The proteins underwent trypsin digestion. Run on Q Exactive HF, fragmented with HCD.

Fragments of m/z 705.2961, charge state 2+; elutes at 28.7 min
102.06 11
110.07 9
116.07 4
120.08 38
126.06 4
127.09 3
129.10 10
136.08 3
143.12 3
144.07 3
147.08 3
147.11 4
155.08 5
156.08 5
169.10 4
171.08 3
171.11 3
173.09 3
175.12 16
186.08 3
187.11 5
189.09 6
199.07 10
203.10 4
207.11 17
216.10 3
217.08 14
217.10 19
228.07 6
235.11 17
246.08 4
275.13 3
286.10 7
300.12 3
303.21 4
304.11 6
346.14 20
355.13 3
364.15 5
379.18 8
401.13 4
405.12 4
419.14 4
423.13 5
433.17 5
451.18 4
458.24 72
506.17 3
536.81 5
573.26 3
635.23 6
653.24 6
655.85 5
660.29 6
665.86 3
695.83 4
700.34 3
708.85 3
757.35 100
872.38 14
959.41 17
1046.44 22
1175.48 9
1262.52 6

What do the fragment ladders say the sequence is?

A precursor at m/z 705.2961 with charge 2+ means a neutral mass of 1408.578 Da.

y ions, from the C-terminus, starting at water plus a proton (19.018):
y1 175.12: +156.10 = R
y ion 458.24: +283.12 = possibly P + W (order not shown)
y ion 573.26: +115.02 = D
y ion 660.29: +87.03 = S
y ion 757.35: +97.06 = P
y ion 872.38: +115.03 = D
y ion 959.41: +87.03 = S
y ion 1046.44: +87.03 = S
y ion 1175.48: +129.04 = E
y ion 1262.52: +87.04 = S
Final y -> MH+: 147.06 = F

b ions read from the N-terminal end; the starting point is a proton (1.007):
b2 235.11: +234.10 = possibly A + Y, or F + S, or H + P (order not shown)
b3 364.15: +129.04 = E
b4 451.18: +87.03 = S
b6 653.24: +202.06 = possibly A + M, or D + S (order not shown)

Partial sequence: FSESSDPSD<283.12>R.

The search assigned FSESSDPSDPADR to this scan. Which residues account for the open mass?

Gap 283.12 -> PAD (283.117)
The peptide's calculated mass is 1408.574 Da.

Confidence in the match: 0.99
Assigned peaks: {"y1": 175.12, "y4": 458.24, "y5": 573.26, "y6": 660.29, "y7": 757.35, "y7(2+)": 379.18, "y8": 872.38, "y9": 959.41, "y10": 1046.44, "y11": 1175.48, "y12": 1262.52, "b2": 235.11, "b3": 364.15, "b4": 451.18, "b6": 653.24, "b2-H2O": 217.10, "b3-H2O": 346.14, "b4-H2O": 433.17, "b6-H2O": 635.23, "a2": 207.11, "int. PA": 169.10, "int. SE-CO": 189.09, "int. SE-H2O": 199.07, "int. SE": 217.08, "int. SES-H2O": 286.10, "int. SDP": 300.12, "int. SES": 304.11, "int. ESSD": 419.14, "imm E": 102.06, "imm F": 120.08}